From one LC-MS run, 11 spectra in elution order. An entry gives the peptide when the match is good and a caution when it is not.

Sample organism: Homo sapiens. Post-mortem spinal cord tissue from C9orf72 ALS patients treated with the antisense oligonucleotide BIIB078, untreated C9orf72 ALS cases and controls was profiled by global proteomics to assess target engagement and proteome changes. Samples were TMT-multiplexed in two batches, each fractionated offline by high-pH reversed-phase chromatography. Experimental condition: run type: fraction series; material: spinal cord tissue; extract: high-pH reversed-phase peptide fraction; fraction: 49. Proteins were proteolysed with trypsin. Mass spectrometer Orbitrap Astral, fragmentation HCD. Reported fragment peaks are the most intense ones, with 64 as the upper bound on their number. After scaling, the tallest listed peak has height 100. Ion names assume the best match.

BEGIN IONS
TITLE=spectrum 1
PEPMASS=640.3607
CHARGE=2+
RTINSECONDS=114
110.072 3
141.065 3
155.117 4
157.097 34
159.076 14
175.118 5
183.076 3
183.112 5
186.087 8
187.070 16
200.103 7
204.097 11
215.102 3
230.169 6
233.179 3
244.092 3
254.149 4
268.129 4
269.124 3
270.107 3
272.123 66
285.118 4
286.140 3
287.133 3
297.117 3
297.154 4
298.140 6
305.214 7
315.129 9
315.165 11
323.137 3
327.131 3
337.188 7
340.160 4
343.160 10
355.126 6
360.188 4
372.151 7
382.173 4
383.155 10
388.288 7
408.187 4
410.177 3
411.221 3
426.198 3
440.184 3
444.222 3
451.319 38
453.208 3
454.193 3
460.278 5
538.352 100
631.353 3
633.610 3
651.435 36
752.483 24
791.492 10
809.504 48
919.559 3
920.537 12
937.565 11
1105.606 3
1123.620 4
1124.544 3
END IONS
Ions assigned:
m/z 538.352: y2
m/z 272.123: b3
m/z 809.504: y5
m/z 451.319: y1
m/z 651.435: y3
m/z 157.097: b2
m/z 752.483: y4
m/z 187.070: int. DA
m/z 159.076: int. GT
m/z 920.537: y6-NH3
m/z 315.165: a4
m/z 937.565: y6
m/z 343.160: b4
m/z 791.492: y5-H2O
m/z 315.129: int. DAQ
m/z 186.087: int. QG
m/z 200.103: int. AQ
m/z 372.151: int. DAQG
m/z 305.214: tag ion
m/z 460.278: y6-H2O++
m/z 1123.620: y8
m/z 454.193: b5-NH3
m/z 269.124: int. QGT-H2O
m/z 141.065: int. GT-H2O
m/z 287.133: int. QGT
m/z 919.559: y6-H2O
m/z 286.140: int. VDA
m/z 453.208: b5-H2O
m/z 631.353: precursor-H2O++
m/z 215.102: int. VD
m/z 1105.606: y8-H2O
Sequences that fit:
  GVDAQGTLSK[+304.2071] (confidence 99%)
Modifications: a TMTpro tag on K10
Share of listed intensity explained: 78%
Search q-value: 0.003
Order not shown by the fragments: G1-V2

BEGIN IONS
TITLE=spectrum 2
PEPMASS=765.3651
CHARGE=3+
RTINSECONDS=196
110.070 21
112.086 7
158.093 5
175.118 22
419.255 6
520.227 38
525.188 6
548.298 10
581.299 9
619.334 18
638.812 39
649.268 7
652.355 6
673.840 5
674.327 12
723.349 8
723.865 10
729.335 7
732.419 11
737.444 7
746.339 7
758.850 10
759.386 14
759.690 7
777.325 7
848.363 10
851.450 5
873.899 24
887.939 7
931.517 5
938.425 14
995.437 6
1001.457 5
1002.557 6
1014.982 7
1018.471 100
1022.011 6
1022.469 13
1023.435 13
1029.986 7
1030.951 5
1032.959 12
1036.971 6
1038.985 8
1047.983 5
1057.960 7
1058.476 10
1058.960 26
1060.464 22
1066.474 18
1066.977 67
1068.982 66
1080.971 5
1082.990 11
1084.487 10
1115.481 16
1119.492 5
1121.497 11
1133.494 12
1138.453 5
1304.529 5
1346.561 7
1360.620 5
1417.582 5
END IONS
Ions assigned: none made
Sequences that fit: unidentified

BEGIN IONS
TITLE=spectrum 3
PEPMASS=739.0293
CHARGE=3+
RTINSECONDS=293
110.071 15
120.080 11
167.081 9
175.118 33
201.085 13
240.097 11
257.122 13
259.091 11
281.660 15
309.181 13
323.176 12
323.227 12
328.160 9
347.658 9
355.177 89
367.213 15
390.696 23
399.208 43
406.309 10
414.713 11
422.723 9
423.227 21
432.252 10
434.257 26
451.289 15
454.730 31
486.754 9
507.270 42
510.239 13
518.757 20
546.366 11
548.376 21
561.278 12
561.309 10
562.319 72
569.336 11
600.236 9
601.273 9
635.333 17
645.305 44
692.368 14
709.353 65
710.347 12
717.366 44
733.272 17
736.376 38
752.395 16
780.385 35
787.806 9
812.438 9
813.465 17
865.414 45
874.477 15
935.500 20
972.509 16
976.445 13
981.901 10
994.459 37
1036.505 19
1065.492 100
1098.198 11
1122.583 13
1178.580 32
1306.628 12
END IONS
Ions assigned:
m/z 1065.492: y9
m/z 562.319: b2
m/z 709.353: b3
m/z 865.414: y7
m/z 645.305: y11-NH3++
m/z 717.366: precursor-CH4SO+++
m/z 507.270: y4
m/z 736.376: y6
m/z 994.459: y8
m/z 780.385: b4
m/z 175.118: y1
m/z 1178.580: y10
m/z 434.257: b1
m/z 1036.505: b6
m/z 635.333: y5
m/z 752.395: a4
m/z 972.509: b6-CH4SO
m/z 257.122: int. QQ
m/z 201.085: int. AE
m/z 976.445: y8-H2O
m/z 1306.628: y11
m/z 259.091: int. EE
m/z 120.080: imm F
m/z 328.160: int. AQQ
Sequences that fit:
  [+304.2071]-EQM[+15.9949]AQQLAEETQGFQR at M+1 (confidence 99%)
Modifications: a TMTpro tag on the N-terminus and oxidation on M3
Share of listed intensity explained: 54%
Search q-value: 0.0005
Order not shown by the fragments: G13-Q15

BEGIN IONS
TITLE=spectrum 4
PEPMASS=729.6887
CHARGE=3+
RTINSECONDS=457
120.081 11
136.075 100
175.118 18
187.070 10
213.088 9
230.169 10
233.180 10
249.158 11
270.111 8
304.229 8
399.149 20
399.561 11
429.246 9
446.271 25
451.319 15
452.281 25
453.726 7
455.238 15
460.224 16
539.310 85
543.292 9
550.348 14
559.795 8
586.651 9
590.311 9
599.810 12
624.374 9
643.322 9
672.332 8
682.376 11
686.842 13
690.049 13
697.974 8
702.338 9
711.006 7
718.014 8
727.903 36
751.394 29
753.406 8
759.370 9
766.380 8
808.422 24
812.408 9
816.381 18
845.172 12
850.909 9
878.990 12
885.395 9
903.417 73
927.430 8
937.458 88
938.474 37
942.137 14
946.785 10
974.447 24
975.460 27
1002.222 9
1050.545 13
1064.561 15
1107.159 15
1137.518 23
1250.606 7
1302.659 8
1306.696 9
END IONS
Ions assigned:
m/z 136.075: imm Y
m/z 937.458: b6
m/z 539.310: b2
m/z 903.417: y9
m/z 751.394: b4
m/z 452.281: b1
m/z 446.271: y4
m/z 974.447: y10
m/z 808.422: b5
m/z 1137.518: y11
m/z 399.149: int. PDGE
m/z 816.381: y8
m/z 175.118: y1
m/z 1050.545: b7
m/z 120.081: imm F
m/z 187.070: int. GE
m/z 429.246: y4-NH3
m/z 543.292: y5
m/z 759.370: y7
m/z 213.088: int. PD
m/z 885.395: y9-H2O
m/z 672.332: y6
m/z 270.111: int. PDG
m/z 1250.606: y12
Sequences that fit:
  [+304.2071]-FSPDGELYASGSED[-18.0106]GTLR (confidence 75%)
  [+304.2071]-FSPDGELYASGSE[-18.0106]DGTLR (confidence 10%)
  [+304.2071]-FSPDGELYASGS[-18.0106]EDGTLR (confidence 5%)
Same sequence; the site is what is uncertain.

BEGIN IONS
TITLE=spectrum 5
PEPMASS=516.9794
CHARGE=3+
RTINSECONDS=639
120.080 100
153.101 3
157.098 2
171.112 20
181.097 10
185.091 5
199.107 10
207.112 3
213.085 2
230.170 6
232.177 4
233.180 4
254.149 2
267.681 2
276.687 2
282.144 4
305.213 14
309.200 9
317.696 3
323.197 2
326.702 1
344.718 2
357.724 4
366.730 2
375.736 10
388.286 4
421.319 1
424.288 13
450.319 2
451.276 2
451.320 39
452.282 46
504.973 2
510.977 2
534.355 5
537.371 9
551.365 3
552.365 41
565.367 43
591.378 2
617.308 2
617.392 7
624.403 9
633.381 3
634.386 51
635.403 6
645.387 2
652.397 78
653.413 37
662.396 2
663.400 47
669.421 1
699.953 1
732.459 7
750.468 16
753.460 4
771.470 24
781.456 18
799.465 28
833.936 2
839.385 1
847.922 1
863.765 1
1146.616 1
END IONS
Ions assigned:
m/z 120.080: imm F
m/z 652.397: b3
m/z 634.386: b3-H2O
m/z 452.282: b1
m/z 565.367: b2
m/z 552.365: y2
m/z 451.320: y1
m/z 653.413: y3
m/z 799.465: b4
m/z 771.470: a4
m/z 171.112: int. PT-CO
m/z 781.456: b4-H2O
m/z 750.468: y4
m/z 305.213: tag ion
m/z 424.288: a1
m/z 375.736: y4++
m/z 181.097: int. PT-H2O
m/z 199.107: int. PT
m/z 624.403: a3
m/z 537.371: a2
m/z 732.459: y4-H2O
m/z 635.403: y3-H2O
m/z 534.355: y2-H2O
m/z 267.681: y2-H2O++
m/z 276.687: y2++
m/z 366.730: y4-H2O++
m/z 510.977: precursor-H2O+++
Sequences that fit:
  [+304.2071]-FLSFPTTK[+304.2071] (confidence 99%)
Modifications: a TMTpro tag on the N-terminus and a TMTpro tag on K8
Share of listed intensity explained: 81%
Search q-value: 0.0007
Specificity: one end was not made by the enzyme
Order not shown by the fragments: none

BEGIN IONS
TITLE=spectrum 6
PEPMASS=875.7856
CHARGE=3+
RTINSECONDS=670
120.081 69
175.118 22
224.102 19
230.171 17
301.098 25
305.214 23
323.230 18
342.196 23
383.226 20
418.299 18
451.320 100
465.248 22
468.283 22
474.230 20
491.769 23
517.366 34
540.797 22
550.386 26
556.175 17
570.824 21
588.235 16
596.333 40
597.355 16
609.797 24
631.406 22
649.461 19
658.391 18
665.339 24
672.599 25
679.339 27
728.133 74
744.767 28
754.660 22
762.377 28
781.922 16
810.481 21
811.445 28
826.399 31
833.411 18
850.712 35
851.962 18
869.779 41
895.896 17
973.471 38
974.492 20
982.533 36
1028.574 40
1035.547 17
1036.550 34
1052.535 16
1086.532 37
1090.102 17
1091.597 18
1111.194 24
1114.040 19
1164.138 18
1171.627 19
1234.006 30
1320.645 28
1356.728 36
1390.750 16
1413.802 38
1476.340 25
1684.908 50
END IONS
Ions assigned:
m/z 451.320: y1
m/z 120.081: imm F
m/z 869.779: precursor-NH3+++
m/z 596.333: b2
m/z 973.471: b5
m/z 1086.532: b6
m/z 826.399: b4
m/z 550.386: y2
m/z 305.214: tag ion
m/z 468.283: b1
m/z 649.461: y3
Sequences that fit:
  [+304.2071]-YQDDFLLDESEC[+57.0215]RVVK[+304.2071] at M+1 (confidence 99%)
Modifications: a TMTpro tag on the N-terminus, carbamidomethylation on C12 and a TMTpro tag on K16
Share of listed intensity explained: 26%
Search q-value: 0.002
Order not shown by the fragments: L7-R13

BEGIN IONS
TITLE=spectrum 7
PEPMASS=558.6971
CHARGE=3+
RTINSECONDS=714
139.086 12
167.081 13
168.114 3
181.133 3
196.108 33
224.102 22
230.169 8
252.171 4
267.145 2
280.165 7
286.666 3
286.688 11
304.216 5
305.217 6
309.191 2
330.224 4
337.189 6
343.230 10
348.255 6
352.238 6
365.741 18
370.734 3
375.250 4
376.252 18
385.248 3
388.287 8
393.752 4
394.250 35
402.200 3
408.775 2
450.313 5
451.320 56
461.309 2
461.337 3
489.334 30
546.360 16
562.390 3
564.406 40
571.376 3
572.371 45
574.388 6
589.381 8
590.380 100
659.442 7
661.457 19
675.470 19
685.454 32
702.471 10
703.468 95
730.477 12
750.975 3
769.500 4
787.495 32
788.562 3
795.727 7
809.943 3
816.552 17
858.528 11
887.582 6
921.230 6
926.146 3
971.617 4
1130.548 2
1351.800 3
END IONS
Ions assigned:
m/z 590.380: b3
m/z 703.468: b4
m/z 451.320: y1
m/z 572.371: b3-H2O
m/z 564.406: y2
m/z 394.250: y5++
m/z 787.495: y5
m/z 685.454: b4-H2O
m/z 489.334: b2
m/z 224.102: int. GS[-18.0106]P
m/z 661.457: y3
m/z 675.470: a4
m/z 365.741: y4++
m/z 376.252: b1
m/z 816.552: b5
m/z 167.081: int. S[-18.0106]P
m/z 730.477: y4
m/z 139.086: int. S[-18.0106]P-CO
m/z 858.528: y6
m/z 280.165: int. S[-18.0106]PL
m/z 348.255: a1
m/z 337.189: int. GS[-18.0106]PL
m/z 887.582: b6
m/z 971.617: y7
m/z 769.500: y5-H2O
m/z 562.390: a3
m/z 385.248: y5-H2O++
m/z 461.337: a2
Sequences that fit:
  [+304.2071]-ALTLIAGS[-18.0106]PLK[+304.2071] (confidence 90%)
Modifications: a TMTpro tag on the N-terminus, dehydration on S8 and a TMTpro tag on K11
Share of listed intensity explained: 76%
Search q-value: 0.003
Order not shown by the fragments: none

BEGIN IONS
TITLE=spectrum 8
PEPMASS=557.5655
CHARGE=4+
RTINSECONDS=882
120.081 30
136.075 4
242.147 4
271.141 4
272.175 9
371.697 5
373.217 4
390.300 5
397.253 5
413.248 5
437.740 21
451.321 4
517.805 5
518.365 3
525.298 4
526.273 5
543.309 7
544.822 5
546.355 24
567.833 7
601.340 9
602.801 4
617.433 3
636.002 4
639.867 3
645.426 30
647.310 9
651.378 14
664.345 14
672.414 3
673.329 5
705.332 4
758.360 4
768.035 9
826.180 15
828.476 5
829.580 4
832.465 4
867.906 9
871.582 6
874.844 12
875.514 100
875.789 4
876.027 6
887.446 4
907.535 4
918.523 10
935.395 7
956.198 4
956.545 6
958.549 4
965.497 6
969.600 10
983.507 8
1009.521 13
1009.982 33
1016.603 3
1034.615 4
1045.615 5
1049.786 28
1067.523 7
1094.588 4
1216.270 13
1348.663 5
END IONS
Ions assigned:
m/z 120.081: imm F
m/z 645.426: b4
m/z 546.355: b3
m/z 437.740: y7++
m/z 664.345: y5
m/z 647.310: y5-NH3
m/z 272.175: y2
m/z 390.300: a1
m/z 136.075: imm Y
m/z 373.217: y3
m/z 1034.615: b7
m/z 617.433: a4
m/z 1016.603: b7-H2O
m/z 518.365: a3
Sequences that fit:
  [+304.2071]-LGAVFNQVAFPLQYTPR at M+2 (confidence 80%)

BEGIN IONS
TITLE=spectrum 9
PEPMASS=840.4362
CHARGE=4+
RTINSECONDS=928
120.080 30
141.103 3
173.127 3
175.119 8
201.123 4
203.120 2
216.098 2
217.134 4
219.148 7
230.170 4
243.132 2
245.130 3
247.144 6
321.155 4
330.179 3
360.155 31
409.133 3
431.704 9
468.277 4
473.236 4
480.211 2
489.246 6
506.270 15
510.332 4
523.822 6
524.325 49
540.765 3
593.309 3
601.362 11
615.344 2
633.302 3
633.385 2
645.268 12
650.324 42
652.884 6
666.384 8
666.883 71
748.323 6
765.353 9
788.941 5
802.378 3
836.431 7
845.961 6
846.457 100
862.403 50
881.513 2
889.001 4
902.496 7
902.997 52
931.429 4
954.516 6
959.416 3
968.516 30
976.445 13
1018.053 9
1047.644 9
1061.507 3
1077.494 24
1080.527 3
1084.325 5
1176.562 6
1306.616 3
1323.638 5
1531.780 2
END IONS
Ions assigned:
m/z 846.457: b9++
m/z 666.883: b6++
m/z 902.997: b10++
m/z 862.403: y8
m/z 524.325: b3++
m/z 650.324: y6
m/z 360.155: int. PFD
m/z 968.516: b11++
m/z 120.080: imm F
m/z 1077.494: y10
m/z 506.270: y4
m/z 976.445: y9
m/z 645.268: int. PGMPFD
m/z 601.362: b5++
m/z 1018.053: b12++
m/z 765.353: y7
m/z 1047.644: b3
m/z 431.704: y8++
m/z 175.119: y1
m/z 219.148: int. VF-CO
m/z 489.246: y4-NH3
m/z 748.323: y7-NH3
m/z 1176.562: y11
m/z 247.144: int. VF
m/z 1323.638: y12
m/z 788.941: b8++
m/z 321.155: y2-NH3
m/z 468.277: b1
m/z 201.123: int. VT
m/z 217.134: int. PF-CO
m/z 473.236: int. PFDL
m/z 959.416: y9-NH3
m/z 173.127: int. VT-CO
m/z 633.302: y6-NH3
m/z 245.130: int. PF
m/z 216.098: int. TN
m/z 615.344: b2
m/z 480.211: y9-NH3++
Sequences that fit:
  [+304.2071]-YFK[+304.2071]PGMPFDLMVFVTNPDGSPAYR at M+1 (confidence 99%)
Modifications: a TMTpro tag on the N-terminus and a TMTpro tag on K3
Share of listed intensity explained: 86%
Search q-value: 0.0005
Order not shown by the fragments: P4-G5, P7-F8, G19-S20, P21-Y23

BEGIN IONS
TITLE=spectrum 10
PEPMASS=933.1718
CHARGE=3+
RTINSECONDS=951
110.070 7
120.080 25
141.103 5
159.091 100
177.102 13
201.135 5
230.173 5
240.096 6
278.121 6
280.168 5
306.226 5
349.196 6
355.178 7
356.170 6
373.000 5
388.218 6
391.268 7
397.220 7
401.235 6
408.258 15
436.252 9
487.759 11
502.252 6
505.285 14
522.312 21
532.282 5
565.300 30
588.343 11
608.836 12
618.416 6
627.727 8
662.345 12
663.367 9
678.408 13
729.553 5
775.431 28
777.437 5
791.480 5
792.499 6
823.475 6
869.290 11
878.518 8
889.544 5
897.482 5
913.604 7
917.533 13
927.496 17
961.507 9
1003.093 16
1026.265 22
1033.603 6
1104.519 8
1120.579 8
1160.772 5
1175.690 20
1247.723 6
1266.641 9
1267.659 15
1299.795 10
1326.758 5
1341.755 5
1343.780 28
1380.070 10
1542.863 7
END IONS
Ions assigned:
m/z 159.091: imm W
m/z 565.300: b2
m/z 775.431: b4
m/z 1343.780: y13
m/z 120.080: imm F
m/z 522.312: y4
m/z 1175.690: y11
m/z 408.258: a1
m/z 505.285: y4-NH3
m/z 678.408: y6
m/z 662.345: b3
m/z 588.343: y11++
m/z 436.252: b1
m/z 961.507: b5
m/z 1266.641: b8
m/z 878.518: y8
m/z 397.220: int. PLW
m/z 355.178: int. WPA
m/z 110.070: imm H
m/z 401.235: int. SLSL
m/z 1326.758: y13-NH3
m/z 791.480: y7
Sequences that fit:
  [+304.2071]-MEPLWTGFWPAPSLSLGVPLHR at M+2 (confidence 99%)
Modifications: a TMTpro tag on the N-terminus
Share of listed intensity explained: 54%
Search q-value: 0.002
Order not shown by the fragments: T6-F8, P10-A11, P12-L14, G17-V18, P19-R22

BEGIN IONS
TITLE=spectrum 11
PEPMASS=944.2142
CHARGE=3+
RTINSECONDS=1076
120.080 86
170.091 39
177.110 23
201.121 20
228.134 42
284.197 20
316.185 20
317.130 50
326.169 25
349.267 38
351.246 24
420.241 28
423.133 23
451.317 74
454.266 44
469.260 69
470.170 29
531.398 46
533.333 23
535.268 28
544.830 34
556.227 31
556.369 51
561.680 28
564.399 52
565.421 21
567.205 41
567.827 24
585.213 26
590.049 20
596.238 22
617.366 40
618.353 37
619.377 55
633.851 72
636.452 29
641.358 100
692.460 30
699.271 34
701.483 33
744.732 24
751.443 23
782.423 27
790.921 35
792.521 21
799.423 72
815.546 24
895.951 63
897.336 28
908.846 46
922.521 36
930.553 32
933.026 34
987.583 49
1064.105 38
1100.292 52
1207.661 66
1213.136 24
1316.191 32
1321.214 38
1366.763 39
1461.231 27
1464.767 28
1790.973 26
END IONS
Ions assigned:
m/z 120.080: imm F
m/z 451.317: y1
m/z 564.399: y2
m/z 987.583: b7
m/z 701.483: b4
Sequences that fit:
  [+304.2071]-IIGINGDFFANMVVDAVLAIK[+304.2071] at M+2 (confidence 80%)